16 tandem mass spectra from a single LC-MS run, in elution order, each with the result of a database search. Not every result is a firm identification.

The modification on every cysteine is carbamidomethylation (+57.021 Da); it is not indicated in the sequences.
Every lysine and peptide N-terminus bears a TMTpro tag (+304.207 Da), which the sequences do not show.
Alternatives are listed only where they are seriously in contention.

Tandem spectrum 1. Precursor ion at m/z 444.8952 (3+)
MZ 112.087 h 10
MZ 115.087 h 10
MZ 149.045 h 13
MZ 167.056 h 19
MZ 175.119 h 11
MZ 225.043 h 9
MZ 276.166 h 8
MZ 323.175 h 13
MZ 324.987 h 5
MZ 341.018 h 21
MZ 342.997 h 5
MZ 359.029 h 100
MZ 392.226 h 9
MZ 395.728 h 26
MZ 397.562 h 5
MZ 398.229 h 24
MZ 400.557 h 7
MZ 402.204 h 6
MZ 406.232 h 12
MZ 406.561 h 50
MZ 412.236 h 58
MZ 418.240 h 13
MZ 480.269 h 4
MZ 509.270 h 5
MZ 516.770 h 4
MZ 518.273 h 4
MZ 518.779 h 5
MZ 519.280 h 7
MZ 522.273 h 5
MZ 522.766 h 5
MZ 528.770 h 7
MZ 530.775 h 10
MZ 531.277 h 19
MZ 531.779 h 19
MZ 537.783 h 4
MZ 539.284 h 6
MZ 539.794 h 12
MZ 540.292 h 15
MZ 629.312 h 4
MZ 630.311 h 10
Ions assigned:
175.119,y1 +R
276.166,y2 +T
402.204,y4-98
323.175,y6-98(2+)
480.269,b6-98(2+)
412.236,precursor-98(3+)
112.087,immonium R-17
Best hit: RESRGS[Phospho]TR (0.80); else RES[Phospho]RGSTR (0.15)
Source protein: Ubiquitin carboxyl-terminal hydrolase 39 (USP39, Q53GS9); Organism: Homo sapiens

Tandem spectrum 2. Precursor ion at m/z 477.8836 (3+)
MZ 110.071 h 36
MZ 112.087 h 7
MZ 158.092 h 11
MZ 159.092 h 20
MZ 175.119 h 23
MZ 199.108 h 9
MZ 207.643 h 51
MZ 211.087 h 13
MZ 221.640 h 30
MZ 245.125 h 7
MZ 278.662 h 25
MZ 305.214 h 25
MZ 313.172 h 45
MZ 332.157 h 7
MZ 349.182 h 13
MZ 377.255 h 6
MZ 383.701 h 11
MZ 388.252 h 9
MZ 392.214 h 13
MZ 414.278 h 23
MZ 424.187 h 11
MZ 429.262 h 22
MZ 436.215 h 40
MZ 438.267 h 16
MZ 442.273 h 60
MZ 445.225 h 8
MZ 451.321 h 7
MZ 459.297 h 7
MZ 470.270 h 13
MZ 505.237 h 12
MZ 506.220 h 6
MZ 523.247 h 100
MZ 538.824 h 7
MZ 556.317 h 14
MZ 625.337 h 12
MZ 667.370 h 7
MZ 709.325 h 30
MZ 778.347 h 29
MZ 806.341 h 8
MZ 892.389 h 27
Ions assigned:
175.119,y1 +R
349.182,y3 +SS
436.215,y4 +S
523.247,y5 +S
709.325,y6 +W
442.273,b1 +H
221.640,b1(2+)
556.317,b2 +N
278.662,b2(2+)
158.092,y1-17
245.125,y2-17
332.157,y3-17
505.237,y5-18
506.220,y5-17
778.347,y7-98
892.389,y8-98
625.337,b3-98
313.172,b3-98(2+)
414.278,a1
445.225,precursor-98(3+)
110.071,immonium H
112.087,immonium R-17
159.092,immonium W
305.214,whole tag
Best hit: HNS[Phospho]WSSSSR (0.99)
Formula: C50[13C]7H88N17[15N]2O22P; Bonds covered: 7 of 8; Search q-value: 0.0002; Source protein: Enhancer of mRNA-decapping protein 3 (EDC3, Q96F86); Organism: Homo sapiens

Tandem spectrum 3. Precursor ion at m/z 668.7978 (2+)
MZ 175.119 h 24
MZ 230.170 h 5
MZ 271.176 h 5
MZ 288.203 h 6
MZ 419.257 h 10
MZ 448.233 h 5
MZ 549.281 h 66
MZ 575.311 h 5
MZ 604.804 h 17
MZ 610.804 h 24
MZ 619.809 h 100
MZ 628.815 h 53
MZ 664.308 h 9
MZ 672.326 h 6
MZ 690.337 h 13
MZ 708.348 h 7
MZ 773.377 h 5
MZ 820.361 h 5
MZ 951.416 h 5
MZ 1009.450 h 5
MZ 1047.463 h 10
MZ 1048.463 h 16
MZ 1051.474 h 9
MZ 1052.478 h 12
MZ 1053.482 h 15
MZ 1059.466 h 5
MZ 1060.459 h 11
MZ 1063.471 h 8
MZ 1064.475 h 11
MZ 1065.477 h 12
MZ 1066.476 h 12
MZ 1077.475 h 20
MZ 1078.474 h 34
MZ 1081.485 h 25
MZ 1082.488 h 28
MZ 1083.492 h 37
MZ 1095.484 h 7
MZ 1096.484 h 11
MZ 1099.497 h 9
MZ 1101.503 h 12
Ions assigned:
175.119,y1 +R
288.203,y2 +L
448.233,y3 +C
549.281,y4 +T
664.308,y5 +D
419.257,b1 +N
271.176,y2-17
820.361,y7-98
575.311,b3-98
690.337,b4-98
951.416,b6-98
619.809,precursor-98(2+)
Best hit: NSS[Phospho]DTCLR (0.60); else NS[Phospho]SDTCLR (0.40)
Source protein: TBC1 domain family member 22B (TBC1D22B, Q9NU19); Organism: Homo sapiens

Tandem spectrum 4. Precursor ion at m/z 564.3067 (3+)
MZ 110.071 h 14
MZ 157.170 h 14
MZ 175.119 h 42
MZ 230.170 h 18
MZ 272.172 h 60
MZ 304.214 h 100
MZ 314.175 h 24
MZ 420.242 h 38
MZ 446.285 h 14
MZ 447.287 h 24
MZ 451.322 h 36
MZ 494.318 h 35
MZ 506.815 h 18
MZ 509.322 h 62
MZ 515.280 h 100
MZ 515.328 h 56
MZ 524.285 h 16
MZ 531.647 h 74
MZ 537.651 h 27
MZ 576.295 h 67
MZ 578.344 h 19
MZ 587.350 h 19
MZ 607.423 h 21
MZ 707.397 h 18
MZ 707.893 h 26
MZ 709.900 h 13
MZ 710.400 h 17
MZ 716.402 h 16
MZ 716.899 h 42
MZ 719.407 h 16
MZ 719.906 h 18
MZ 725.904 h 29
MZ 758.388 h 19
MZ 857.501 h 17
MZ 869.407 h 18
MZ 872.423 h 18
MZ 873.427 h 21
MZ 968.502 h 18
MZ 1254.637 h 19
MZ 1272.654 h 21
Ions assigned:
175.119,y1 +R
607.423,y2 +K
304.214,y2(2+)
872.423,b5
968.502,y5-18
709.900,b8-98(2+)
531.647,precursor-98(3+)
710.400,b8-98(2+)+i
Best hit: AIESS[Phospho]PDKR (0.60); else AIES[Phospho]SPDKR (0.30)
Source protein: Forkhead box protein O3 (FOXO3, O43524); Organism: Homo sapiens

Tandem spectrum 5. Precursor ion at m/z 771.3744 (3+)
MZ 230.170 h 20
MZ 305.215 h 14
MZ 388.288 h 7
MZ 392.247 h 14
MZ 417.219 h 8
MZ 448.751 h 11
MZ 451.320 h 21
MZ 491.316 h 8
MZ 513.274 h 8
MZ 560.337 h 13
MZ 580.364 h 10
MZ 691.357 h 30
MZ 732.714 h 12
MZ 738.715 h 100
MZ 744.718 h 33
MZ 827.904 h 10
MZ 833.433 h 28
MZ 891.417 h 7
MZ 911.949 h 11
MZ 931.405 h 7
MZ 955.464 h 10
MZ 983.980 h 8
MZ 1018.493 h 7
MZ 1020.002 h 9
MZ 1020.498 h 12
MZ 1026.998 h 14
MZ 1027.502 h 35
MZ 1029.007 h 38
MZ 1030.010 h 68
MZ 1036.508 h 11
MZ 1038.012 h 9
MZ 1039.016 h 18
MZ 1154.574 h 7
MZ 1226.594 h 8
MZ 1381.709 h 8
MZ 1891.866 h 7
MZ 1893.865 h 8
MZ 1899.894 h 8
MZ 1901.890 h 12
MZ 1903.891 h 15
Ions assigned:
451.320,y1 +K
580.364,y2 +E
448.751,y4(2+) +CR
513.274,y5(2+) +E
1154.574,y6 +E
1381.709,y8 +VQ
691.357,y8(2+)
827.904,y11(2+) +GTD
392.247,b1 +S
491.316,b2 +V
931.405,b6
911.949,y13-98(2+)
560.337,b3-98
833.433,b6-98
738.715,precursor-98(3+)
305.215,whole tag
Best hit: SVS[Phospho]GTDVQEECREK (0.98)
Formula: C79[13C]14H157N22[15N]4O37PS; Bonds covered: 9 of 13; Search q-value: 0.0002; Source protein: Nuclear autoantigenic sperm protein (NASP, P49321); Organism: Homo sapiens

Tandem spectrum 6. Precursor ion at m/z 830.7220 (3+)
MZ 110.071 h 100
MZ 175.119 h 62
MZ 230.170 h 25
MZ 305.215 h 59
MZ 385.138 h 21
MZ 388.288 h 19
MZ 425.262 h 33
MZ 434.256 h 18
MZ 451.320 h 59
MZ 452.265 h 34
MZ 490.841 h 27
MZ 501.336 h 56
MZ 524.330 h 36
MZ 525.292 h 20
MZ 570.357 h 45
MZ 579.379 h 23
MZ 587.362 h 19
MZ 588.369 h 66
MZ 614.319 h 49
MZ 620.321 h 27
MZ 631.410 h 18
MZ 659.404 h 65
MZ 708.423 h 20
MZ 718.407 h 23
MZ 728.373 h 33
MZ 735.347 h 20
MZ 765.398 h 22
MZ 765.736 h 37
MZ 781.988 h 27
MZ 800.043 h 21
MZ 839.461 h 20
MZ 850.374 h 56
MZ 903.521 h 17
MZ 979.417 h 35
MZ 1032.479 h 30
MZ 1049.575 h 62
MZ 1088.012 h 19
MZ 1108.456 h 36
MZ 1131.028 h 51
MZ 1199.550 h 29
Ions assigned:
451.320,y1 +K
579.379,y2 +Q
708.423,y3 +E
839.461,y4 +M
903.521,b5
452.265,b5(2+)
305.215,whole tag
Best hit: RVVEDEGS[Phospho]S[Phospho]VEMEQK (0.90)
Formula: C85[13C]14H168N22[15N]4O41P2S; Bonds covered: 5 of 14; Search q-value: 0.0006; Source protein: Coiled-coil domain-containing protein 82 (CCDC82, Q8N4S0); Organism: Homo sapiens

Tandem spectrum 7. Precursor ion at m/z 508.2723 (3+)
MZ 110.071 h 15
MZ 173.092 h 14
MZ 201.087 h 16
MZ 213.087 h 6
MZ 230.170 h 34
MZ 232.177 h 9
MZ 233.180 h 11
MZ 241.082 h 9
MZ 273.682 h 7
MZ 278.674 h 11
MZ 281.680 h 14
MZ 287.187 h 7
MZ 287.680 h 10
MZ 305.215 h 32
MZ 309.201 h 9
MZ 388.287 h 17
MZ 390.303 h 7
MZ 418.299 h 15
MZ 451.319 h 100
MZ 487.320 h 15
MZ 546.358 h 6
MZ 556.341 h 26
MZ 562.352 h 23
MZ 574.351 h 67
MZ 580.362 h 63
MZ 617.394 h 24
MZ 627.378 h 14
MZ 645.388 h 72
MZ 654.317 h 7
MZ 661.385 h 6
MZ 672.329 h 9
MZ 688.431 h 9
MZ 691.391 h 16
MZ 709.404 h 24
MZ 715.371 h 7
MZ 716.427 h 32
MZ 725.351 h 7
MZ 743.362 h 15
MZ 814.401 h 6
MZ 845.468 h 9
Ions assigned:
451.319,y1 +K
580.362,y2 +E
709.404,y3 +E
418.299,b1 +L
672.329,b3 +S[Phospho]S
743.362,b4 +A
814.401,b5 +A
562.352,y2-18
281.680,y2-18(2+)
691.391,y3-18
487.320,b2-98
574.351,b3-98
654.317,b3-18
645.388,b4-98
725.351,b4-18
716.427,b5-98
845.468,b6-98
390.303,a1
715.371,a4
173.092,internal AE-28
201.087,internal AE
305.215,whole tag
Best hit: LS[Phospho]SAAEEK (0.95)
Formula: C50[13C]14H110N11[15N]4O24P; Bonds covered: 6 of 7; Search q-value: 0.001; Source protein: cGMP-inhibited 3',5'-cyclic phosphodiesterase 3B (PDE3B, Q13370); Organism: Homo sapiens

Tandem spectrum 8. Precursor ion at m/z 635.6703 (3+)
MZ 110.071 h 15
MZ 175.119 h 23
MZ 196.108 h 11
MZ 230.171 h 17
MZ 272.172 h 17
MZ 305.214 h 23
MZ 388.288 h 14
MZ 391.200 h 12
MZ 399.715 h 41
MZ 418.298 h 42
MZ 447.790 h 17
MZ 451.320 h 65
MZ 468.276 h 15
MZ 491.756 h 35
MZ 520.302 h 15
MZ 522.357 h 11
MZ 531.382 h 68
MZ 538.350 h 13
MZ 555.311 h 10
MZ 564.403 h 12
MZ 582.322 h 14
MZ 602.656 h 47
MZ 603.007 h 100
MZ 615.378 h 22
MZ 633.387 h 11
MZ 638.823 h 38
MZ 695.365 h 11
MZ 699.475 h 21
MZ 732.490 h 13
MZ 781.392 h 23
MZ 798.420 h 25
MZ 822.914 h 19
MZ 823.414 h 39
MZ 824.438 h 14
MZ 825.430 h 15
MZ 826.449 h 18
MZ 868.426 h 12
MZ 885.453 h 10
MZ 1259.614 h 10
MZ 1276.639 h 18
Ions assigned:
175.119,y1 +R
272.172,y2 +P
798.420,y7
399.715,y7(2+)
885.453,y8 +S
491.756,y9(2+) +P
418.298,b1 +L
531.382,b2 +L
699.475,b4 +PA
781.392,y7-17
391.200,y7-17(2+)
868.426,y8-17
1276.639,y13-98
638.823,y13-98(2+)
695.365,y14-98(2+)
603.007,precursor-98(3+)
305.214,whole tag
Best hit: LLPAGS[Phospho]PSPGSERPR (0.99)
Formula: C73[13C]7H135N22[15N]2O27P; Bonds covered: 8 of 14; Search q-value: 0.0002; Source protein: Homeobox protein HMX2 (HMX2, A2RU54); Organism: Homo sapiens

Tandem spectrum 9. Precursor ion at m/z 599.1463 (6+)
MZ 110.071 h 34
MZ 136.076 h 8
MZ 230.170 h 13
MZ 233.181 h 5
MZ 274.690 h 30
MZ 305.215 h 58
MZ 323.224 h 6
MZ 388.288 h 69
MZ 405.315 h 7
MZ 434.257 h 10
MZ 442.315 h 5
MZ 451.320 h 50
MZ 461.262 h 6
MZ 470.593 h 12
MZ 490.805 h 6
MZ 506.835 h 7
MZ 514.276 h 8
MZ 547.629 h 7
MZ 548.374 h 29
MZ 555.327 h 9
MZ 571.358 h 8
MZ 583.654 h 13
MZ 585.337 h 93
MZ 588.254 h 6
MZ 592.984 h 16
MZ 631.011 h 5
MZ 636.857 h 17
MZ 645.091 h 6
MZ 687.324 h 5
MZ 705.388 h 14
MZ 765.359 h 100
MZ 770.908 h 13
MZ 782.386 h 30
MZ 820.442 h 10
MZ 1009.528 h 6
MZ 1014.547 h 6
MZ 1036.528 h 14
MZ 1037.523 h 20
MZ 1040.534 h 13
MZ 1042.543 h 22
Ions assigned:
451.320,y1 +K
548.374,y2 +P
274.690,y2(2+)
490.805,b3(2+) +KQD
555.327,b4(2+) +E
636.857,b5(2+) +Y
705.388,b6(2+) +H
470.593,b6(3+)
770.908,b7(2+) +M
514.276,b7(3+)
820.442,b8(2+) +V
592.984,b9(3+) +H
110.071,immonium H
136.076,immonium Y
305.215,whole tag
Best hit: KQDEYHMVHLVCTSRTPPSS[Phospho]PK (0.55); else KQDEYHMVHLVCTSRT[Phospho]PPSSPK (0.15); else KQDEYHMVHLVCTSRTPPS[Phospho]SPK (0.05); else KQDEYHMVHLVCTS[Phospho]RTPPSSPK (0.05); else something else (0.20)
Source protein: Homocysteine-responsive endoplasmic reticulum-resident ubiquitin-like domain member 2 protein (HERPUD2, Q9BSE4); Organism: Homo sapiens

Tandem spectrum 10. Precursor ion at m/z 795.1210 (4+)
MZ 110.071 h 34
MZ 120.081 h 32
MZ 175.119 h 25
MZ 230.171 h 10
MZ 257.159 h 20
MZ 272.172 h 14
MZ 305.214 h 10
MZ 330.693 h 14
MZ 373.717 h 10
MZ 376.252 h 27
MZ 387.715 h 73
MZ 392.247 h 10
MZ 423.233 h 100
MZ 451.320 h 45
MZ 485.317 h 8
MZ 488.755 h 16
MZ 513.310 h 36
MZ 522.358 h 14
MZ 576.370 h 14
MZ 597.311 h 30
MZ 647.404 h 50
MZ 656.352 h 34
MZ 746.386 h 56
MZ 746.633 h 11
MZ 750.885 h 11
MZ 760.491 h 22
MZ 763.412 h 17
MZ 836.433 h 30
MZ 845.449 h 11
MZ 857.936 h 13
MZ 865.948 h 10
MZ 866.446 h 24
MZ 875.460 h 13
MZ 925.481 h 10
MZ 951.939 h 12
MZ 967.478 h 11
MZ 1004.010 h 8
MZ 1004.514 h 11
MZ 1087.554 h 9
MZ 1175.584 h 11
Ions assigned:
175.119,y1 +R
597.311,y5
376.252,b1 +A
513.310,b2 +H
257.159,b2(2+)
330.693,b3(2+) +F
387.715,b4(2+) +N
423.233,b5(2+) +A
488.755,b6(2+) +M
967.478,y9-98
485.317,a2
110.071,immonium H
120.081,immonium F
305.214,whole tag
Best hit: AHFNAMFQPSS[Phospho]PTRRPGFS[Phospho]PTSHR (0.55); else AHFNAMFQPS[Phospho]SPTRRPGFS[Phospho]PTSHR (0.15); else AHFNAMFQPSSPT[Phospho]RRPGFS[Phospho]PTSHR (0.10); else something else (0.20)

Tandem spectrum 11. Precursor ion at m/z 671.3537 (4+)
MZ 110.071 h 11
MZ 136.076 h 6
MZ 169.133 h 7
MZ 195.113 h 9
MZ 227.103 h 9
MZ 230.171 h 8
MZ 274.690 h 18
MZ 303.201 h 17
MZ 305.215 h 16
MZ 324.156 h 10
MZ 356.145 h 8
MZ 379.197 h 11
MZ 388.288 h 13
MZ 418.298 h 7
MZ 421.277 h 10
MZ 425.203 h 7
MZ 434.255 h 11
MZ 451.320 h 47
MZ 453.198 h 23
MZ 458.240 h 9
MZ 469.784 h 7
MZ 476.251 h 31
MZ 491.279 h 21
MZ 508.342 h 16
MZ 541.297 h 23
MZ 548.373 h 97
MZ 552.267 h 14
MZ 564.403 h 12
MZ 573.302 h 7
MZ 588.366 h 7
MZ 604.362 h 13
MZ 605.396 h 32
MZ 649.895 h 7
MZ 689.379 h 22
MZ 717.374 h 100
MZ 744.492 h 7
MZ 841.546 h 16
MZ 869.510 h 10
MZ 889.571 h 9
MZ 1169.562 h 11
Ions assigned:
451.320,y1 +K
548.373,y2 +P
274.690,y2(2+)
744.492,y4 +PV
841.546,y5 +P
421.277,y5(2+)
434.255,b1 +E
491.279,b2 +G
717.374,b4 +PE
1169.562,b8
689.379,a4
195.113,internal PP
227.103,internal PE
324.156,internal PEP
356.145,internal PEE
453.198,internal EPPE
552.267,internal PPEEV
305.215,whole tag
Best hit: EGPEPPEEVPPPTT[Phospho]PPVPK (0.65); else EGPEPPEEVPPPT[Phospho]TPPVPK (0.25)
Source protein: Protein PRRC2A (PRRC2A, P48634); Organism: Homo sapiens

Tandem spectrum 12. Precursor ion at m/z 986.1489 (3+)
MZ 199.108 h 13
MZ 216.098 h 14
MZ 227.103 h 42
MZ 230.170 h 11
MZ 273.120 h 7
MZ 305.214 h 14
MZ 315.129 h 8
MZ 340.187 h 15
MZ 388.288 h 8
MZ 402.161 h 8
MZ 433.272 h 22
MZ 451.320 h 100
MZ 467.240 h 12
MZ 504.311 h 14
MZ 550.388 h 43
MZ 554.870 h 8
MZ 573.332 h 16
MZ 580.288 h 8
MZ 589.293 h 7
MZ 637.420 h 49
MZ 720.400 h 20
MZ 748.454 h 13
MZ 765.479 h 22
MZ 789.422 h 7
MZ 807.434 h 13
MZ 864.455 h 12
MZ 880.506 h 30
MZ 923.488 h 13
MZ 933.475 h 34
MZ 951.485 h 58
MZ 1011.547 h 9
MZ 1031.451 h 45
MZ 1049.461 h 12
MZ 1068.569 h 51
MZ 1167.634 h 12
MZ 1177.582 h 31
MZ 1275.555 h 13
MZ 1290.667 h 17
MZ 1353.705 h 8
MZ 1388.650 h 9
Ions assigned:
451.320,y1 +K
550.388,y2 +V
637.420,y3 +S
765.479,y4 +Q
880.506,y5 +D
1011.547,y6 +M
1068.569,y7 +G
1167.634,y8 +V
1353.705,y10 +GE
433.272,b1 +Q
504.311,b2 +A
1049.461,b7
1275.555,b9 +PE
1388.650,b10 +I
748.454,y4-17
573.332,b3-98
720.400,b4-98
807.434,b5-98
864.455,b6-98
951.485,b7-98
1031.451,b7-18
1177.582,b9-98
1290.667,b10-98
199.108,internal PE-28
216.098,internal SQ
227.103,internal PE
273.120,internal SQG
315.129,internal QGE
340.187,internal PEI
402.161,internal SQGE
305.214,whole tag
Best hit: QAS[Phospho]FSGSPEISQGEVGMDQSVK (0.95); else QASFS[Phospho]GSPEISQGEVGMDQSVK (0.05)
Formula: C110[13C]14H201N28[15N]4O46PS; Bonds covered: 14 of 21; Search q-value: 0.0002; Source protein: Transcription factor HIVEP2 (HIVEP2, P31629); Organism: Homo sapiens

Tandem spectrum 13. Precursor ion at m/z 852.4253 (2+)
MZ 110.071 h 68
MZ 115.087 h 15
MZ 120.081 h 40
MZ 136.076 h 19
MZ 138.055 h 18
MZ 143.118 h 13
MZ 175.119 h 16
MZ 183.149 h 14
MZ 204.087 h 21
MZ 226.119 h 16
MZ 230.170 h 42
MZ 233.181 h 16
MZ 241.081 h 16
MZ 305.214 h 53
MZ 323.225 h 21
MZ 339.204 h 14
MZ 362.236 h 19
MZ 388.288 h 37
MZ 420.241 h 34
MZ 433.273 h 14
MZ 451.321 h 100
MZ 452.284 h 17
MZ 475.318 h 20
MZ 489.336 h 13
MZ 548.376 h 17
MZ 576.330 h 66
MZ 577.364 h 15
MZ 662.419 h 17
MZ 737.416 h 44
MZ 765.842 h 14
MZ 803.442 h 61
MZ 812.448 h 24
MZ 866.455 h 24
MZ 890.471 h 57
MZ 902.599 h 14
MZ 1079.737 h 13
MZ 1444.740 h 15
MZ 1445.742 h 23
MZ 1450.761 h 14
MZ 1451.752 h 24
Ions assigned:
451.321,y1 +K
362.236,b1 +G
475.318,b2 +L
737.416,b4 +FD
866.455,b5 +E
577.364,y3-98
803.442,precursor-98(2+)
120.081,immonium F
136.076,immonium Y
305.214,whole tag
Best hit: GLFDEYGS[Phospho]K (0.90)
Formula: C62[13C]14H117N12[15N]4O25P; Bonds covered: 5 of 8

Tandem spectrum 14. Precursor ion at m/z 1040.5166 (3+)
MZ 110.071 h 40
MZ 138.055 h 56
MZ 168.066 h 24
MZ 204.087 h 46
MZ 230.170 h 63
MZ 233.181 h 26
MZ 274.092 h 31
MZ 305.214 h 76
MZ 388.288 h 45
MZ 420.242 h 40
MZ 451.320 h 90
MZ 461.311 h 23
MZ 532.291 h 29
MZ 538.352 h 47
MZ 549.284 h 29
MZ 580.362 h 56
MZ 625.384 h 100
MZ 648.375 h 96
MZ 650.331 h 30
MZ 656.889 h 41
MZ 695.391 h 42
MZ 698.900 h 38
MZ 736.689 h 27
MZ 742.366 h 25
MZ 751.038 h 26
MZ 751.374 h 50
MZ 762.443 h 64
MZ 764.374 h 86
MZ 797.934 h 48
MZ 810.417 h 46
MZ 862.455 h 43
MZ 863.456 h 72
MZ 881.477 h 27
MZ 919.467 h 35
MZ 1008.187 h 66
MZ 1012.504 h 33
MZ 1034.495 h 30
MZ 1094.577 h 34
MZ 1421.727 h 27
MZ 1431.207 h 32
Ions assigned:
451.320,y1 +K
538.352,y2 +S
625.384,y3 +S
762.443,y4 +H
1094.577,y8
1421.727,y12
461.311,b1 +R
881.477,b5
751.374,b10-98(2+)
1034.495,precursor-18(3+)
110.071,immonium H
305.214,whole tag
Best hit: RFSADEQFFS[Phospho]VGQAASSSAHSSK (0.85); else something else (0.15)
Formula: C120[13C]14H206N33[15N]4O46P; Bonds covered: 8 of 22; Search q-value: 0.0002; Source protein: Phosphorylase b kinase regulatory subunit alpha, liver isoform (PHKA2, P46019); Organism: Homo sapiens

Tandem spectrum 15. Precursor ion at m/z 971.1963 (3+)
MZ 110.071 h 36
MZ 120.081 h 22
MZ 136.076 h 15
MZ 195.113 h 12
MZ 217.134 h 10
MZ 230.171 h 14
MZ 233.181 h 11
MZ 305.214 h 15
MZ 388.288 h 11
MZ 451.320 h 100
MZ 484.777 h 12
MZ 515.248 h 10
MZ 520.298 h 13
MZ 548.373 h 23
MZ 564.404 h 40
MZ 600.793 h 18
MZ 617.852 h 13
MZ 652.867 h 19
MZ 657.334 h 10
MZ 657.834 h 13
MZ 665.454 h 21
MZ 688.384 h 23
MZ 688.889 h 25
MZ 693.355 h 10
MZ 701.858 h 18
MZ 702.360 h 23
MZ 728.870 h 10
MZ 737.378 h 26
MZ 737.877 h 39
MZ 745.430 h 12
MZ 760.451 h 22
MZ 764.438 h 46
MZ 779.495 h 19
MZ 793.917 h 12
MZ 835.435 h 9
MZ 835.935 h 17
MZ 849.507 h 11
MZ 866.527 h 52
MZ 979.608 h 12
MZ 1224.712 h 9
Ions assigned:
451.320,y1 +K
564.404,y2 +L
665.454,y3 +T
779.495,y4 +N
866.527,y5 +S
979.608,y6 +I
1224.712,y9 +GST
701.858,b10(2+)
737.378,b11(2+) +A
793.917,b12(2+) +L
849.507,y5-17
764.438,b4-98
600.793,b8-18(2+)
657.334,b9-18(2+)
652.867,b10-98(2+)
688.384,b11-98(2+)
835.435,b13-18(2+)
835.935,b13-17(2+)
136.076,immonium Y
305.214,whole tag
657.834,b9-18(2+)+i
688.889,b11-98(2+)+i
702.360,b10(2+)+i
737.877,b11(2+)+i
Best hit: YRAS[Phospho]PSATLAALTGSTISNTLK (0.75); else YRASPSAT[Phospho]LAALTGSTISNTLK (0.10); else YRASPS[Phospho]ATLAALTGSTISNTLK (0.10)
Source protein: Probable E3 ubiquitin-protein ligase HECTD4 (HECTD4, Q9Y4D8); Organism: Homo sapiens

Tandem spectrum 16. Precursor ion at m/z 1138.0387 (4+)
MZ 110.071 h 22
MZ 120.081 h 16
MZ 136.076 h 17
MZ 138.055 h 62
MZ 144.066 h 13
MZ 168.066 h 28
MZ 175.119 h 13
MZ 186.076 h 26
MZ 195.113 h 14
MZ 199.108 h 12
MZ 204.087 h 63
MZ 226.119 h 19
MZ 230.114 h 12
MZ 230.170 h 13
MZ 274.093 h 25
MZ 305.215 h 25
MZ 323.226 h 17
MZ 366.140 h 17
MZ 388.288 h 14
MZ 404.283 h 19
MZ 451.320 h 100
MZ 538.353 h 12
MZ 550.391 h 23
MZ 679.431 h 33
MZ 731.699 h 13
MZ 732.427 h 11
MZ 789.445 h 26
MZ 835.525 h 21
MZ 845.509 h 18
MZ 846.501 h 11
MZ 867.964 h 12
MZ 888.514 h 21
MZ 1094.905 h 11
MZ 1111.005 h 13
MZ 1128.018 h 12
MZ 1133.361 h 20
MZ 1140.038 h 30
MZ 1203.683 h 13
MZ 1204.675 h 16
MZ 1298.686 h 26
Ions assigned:
451.320,y1 +K
550.391,y2 +V
679.431,y3 +E
835.525,y5 +GV
404.283,b1 +V
789.445,b5
888.514,b6 +V
305.215,whole tag
Best hit: VQGEAVSNIQENTQT[Phospho]PTVQEESEEEEVDETGVEVK (0.20); else VQGEAVS[Phospho]NIQENTQTPTVQEESEEEEVDETGVEVK (0.15); else VQGEAVSNIQENTQTPTVQEES[Phospho]EEEEVDETGVEVK (0.10); else VQGEAVSNIQENTQTPTVQEESEEEEVDET[Phospho]GVEVK (0.05); else something else (0.50)

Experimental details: The sample was sourced from Homo sapiens. The study asks how 3D spheroid culture, which mimics malignant peritoneal effusion, changes the proteome and phosphoproteome of high grade endometrial carcinoma cells, and whether the kinase MAPK14 (p38a) is needed for these changes. Wild type and MAPK14 knockout HEC-50B cells were grown as 2D monolayers or 3D spheroids for 12 days in biological triplicate, then TMTpro 16plex labelled and pooled. These runs are the phosphopeptide-enriched fractions of the pooled plex. The sample: strain: HEC-50B; material: cells; time: 12 days culture; extract: phosphopeptides (Fe-NTA enrichment); mixed conditions: wild type and MAPK14 knockout, 2D monolayer and 3D spheroid; fraction: 4. Proteins were subjected to digestion with trypsin. Acquisition details: instrument Orbitrap Exploris 480, fragmentation HCD.